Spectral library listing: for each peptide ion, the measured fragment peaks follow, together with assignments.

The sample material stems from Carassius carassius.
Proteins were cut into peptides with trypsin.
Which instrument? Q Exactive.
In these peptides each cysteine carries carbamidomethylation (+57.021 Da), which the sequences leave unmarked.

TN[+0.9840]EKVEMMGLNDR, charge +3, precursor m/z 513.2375
175.119 18 y1
187.108 6
197.128 7
207.113 6
235.108 5
314.207 13
387.162 6 y3-NH3
404.189 22 y3
415.199 6
417.188 3 b7++
418.596 3
432.221 3
442.583 5
448.253 3
448.756 6
450.233 3
463.765 3
484.265 7
517.272 3 y4
555.278 3 b5-H2O
557.269 6 y5-NH3
574.294 100 y5
596.799 3 y10++
649.338 7
663.377 25
673.406 6
684.319 3 b6-H2O
702.328 15 b6
705.334 38 y6
719.342 3
778.446 3
815.368 7
833.370 26 b7
836.374 16 y7
890.492 6
907.502 62
925.513 42
965.413 26 y8
1023.488 13
1064.486 8 y9
ID confidence: high

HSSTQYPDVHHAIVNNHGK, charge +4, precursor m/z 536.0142
175.120 8
225.099 11 b2
244.167 10
299.062 72
395.167 10 b4-H2O
415.038 25
430.205 14
449.216 11 internal PDVH
503.110 9
523.218 15 b5-H2O
531.279 11
541.227 49 b5
541.789 8
569.279 9 y5
586.281 9
633.328 9
657.313 8 internal PDVHHA
668.350 12 y6
681.339 13
770.385 10
781.426 8 y7
800.899 9 y14++
852.470 14 y8
989.521 26 y9
1073.560 11
1091.564 9
1126.582 13 y10
1179.539 37
1206.609 8
1225.663 17 y11
1281.656 30
1340.689 18 y12
1379.619 31
1392.706 14
1402.681 12
1419.712 23 y13-H2O
1437.736 100 y13
1505.849 22
1508.751 18
1606.803 45
ID confidence: very high

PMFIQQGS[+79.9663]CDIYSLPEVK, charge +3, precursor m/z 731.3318
153.102 4
162.608 7
201.105 9 a2
227.102 15 internal PE
229.100 11 b2
246.181 13 y2
326.170 11 internal PEV
376.168 20 b3
402.105 9
418.787 4
461.259 4 a4
472.276 66 y4
487.198 3
489.250 14 b4
530.165 3
565.224 5
585.361 10 y5
588.863 3
599.034 3
617.307 14 b5
634.328 6
640.223 3
641.196 4
650.404 5
658.225 4
672.392 46 y6
675.315 3 y12-H3PO4++
683.290 5
740.911 3
745.369 11 b6
756.201 5
835.453 100 y7
948.540 5 y8
1063.568 5 y9
1132.235 4
1146.464 75 b10-H3PO4
1244.430 7 b10
1259.564 11 b11-H3PO4
1744.505 5
1995.282 6
ID confidence: very high